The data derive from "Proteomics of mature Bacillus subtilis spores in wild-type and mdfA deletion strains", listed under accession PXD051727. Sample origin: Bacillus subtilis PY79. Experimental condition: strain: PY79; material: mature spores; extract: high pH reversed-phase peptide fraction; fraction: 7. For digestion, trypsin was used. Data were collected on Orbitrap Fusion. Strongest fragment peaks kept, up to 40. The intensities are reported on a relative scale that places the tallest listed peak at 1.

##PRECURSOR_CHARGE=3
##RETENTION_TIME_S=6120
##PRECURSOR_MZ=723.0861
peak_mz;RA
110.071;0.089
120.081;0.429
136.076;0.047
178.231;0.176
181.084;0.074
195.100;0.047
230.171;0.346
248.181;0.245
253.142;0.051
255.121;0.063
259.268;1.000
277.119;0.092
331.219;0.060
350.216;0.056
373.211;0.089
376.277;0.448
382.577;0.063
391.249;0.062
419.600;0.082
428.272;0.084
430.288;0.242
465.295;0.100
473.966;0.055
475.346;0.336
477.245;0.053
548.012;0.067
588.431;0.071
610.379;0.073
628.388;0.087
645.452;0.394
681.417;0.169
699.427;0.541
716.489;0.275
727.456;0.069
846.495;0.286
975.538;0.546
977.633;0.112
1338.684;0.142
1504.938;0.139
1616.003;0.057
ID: (+229.16)-TVPTAFEFTDIAGIVK(+229.16) (prob. 99%)
PTMs: a TMT 6/10/11-plex tag on the N-terminus and a TMT 6/10/11-plex tag on K16
Monoisotopic mass: 2166.2342 Da
Bonds covered: 12 of 15
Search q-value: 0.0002
Species: Bacillus subtilis
Precursor neutral mass: 2166.236 Da
What each peak is: [(120.08, "immonium F"), (230.17, "cleaved tag"), (277.12, "internal-FE"), (331.22, "b1"), (376.28, "y1"), (430.29, "b2"), (475.35, "y2"), (588.43, "y3"), (610.38, "b4-H2O"), (628.39, "b4"), (645.45, "y4"), (681.42, "b5-H2O"), (699.43, "b5"), (716.49, "y5"), (846.50, "b6"), (975.54, "b7"), (1338.68, "b10")]